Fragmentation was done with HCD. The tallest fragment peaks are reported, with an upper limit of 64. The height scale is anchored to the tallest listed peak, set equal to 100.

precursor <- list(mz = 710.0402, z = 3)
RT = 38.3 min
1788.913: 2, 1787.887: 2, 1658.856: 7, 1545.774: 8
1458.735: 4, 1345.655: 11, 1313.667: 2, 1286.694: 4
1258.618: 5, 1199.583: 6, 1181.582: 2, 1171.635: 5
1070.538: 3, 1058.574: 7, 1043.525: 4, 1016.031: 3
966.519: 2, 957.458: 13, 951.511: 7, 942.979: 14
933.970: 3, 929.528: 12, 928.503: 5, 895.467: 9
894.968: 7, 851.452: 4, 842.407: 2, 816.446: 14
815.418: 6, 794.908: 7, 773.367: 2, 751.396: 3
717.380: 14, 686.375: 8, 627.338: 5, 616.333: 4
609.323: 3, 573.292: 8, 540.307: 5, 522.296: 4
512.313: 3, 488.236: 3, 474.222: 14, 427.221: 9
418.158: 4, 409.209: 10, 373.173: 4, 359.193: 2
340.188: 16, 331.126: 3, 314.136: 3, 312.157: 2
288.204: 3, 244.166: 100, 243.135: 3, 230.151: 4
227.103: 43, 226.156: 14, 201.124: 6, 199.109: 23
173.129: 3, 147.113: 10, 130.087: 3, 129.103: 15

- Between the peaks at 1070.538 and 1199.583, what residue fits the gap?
  Observed difference: 129.045. Matching residue: glutamate (E). Residue mass: 129.043.

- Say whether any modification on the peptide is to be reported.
  None to report.

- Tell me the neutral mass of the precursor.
  First m/z − 1.00728, then × 3: 2127.099 Da.

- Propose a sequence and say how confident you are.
  PELSLSSQDLELVTKEDPK, 99%

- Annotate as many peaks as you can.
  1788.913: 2 unknown, 1787.887: 2 unknown, 1658.856: 7 unknown, 1545.774: 8 unknown
1458.735: 4 unknown, 1345.655: 11 unknown, 1313.667: 2 unknown, 1286.694: 4 y11
1258.618: 5 unknown, 1199.583: 6 b11, 1181.582: 2 b11-18, 1171.635: 5 unknown
1070.538: 3 b10, 1058.574: 7 y9, 1043.525: 4 unknown, 1016.031: 3 y18^2
966.519: 2 unknown, 957.458: 13 b9, 951.511: 7 y17^2, 942.979: 14 b17^2
933.970: 3 b17-18^2, 929.528: 12 y8, 928.503: 5 unknown, 895.467: 9 y16^2 M+1
894.968: 7 y16^2, 851.452: 4 y15^2, 842.407: 2 unknown, 816.446: 14 y7
815.418: 6 unknown, 794.908: 7 y14^2, 773.367: 2 unknown, 751.396: 3 y13^2
717.380: 14 y6, 686.375: 8 unknown, 627.338: 5 b6, 616.333: 4 y5
609.323: 3 b6-18, 573.292: 8 unknown, 540.307: 5 b5, 522.296: 4 b5-18
512.313: 3 a5, 488.236: 3 y4, 474.222: 14 internal TKED, 427.221: 9 b4
418.158: 4 internal SSQD, 409.209: 10 b4-18, 373.173: 4 internal KED, 359.193: 2 y3
340.188: 16 b3, 331.126: 3 internal SQD, 314.136: 3 unknown, 312.157: 2 unknown
288.204: 3 unknown, 244.166: 100 y2, 243.135: 3 internal EL, 230.151: 4 internal TK
227.103: 43 b2, 226.156: 14 y2-18, 201.124: 6 internal LS, 199.109: 23 a2
173.129: 3 internal LS-28, 147.113: 10 y1, 130.087: 3 y1-17, 129.103: 15 y1-18

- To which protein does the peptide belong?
  DNA fragmentation factor subunit alpha (DFFA, O00273), residues 251 to 269.

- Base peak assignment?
  The peak at m/z 244.166 comes from y2, that is, the last 2 residues (PK), charge 1+.